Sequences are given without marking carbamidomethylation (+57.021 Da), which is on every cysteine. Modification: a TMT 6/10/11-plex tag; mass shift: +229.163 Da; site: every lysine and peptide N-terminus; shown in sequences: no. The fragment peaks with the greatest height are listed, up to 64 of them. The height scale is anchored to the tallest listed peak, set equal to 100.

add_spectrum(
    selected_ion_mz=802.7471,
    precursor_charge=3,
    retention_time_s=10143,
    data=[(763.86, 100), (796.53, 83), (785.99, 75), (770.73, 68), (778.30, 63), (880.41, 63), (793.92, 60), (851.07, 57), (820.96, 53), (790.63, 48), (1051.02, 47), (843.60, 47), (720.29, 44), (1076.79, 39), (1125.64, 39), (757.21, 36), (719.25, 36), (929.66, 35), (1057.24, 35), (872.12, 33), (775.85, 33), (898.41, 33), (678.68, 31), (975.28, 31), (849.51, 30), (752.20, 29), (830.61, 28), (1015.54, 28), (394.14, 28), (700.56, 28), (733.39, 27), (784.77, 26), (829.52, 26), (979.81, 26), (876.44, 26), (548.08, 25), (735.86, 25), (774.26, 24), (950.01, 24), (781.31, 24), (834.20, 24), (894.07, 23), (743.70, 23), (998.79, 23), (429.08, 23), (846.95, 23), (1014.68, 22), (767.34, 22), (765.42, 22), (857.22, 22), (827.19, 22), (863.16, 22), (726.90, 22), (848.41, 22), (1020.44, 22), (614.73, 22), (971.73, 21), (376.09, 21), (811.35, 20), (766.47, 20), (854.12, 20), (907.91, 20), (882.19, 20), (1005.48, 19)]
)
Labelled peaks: 720.29 y5; 857.22 y6 +H; 1020.44 y7 +Y; 763.86 y12^2; 767.34 b4; 880.41 b5 +L; 775.85 b11^2; 1051.02 b15^2
Putative peptide: TYICLPPAQLYHWVEMR, 0.90
Modified residues: only the fixed ones | Chemical formula: C109[13C]4H169N26[15N]O27S2 | Backbone bonds with an ion: 6 of 16 | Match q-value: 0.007 | Protein: Optic atrophy 3 protein (OPA3, Q9H6K4) | Location: 39-55 | Organism: Homo sapiens | Measured neutral mass: 2405.219 Da

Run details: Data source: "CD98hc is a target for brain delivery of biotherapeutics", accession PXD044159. Sample source (organism): Homo sapiens. Cleaved with trypsin. Precursors were fragmented using CID; instrument: Orbitrap Fusion. Fragment masses are of low resolution, good to about 0.5 m/z.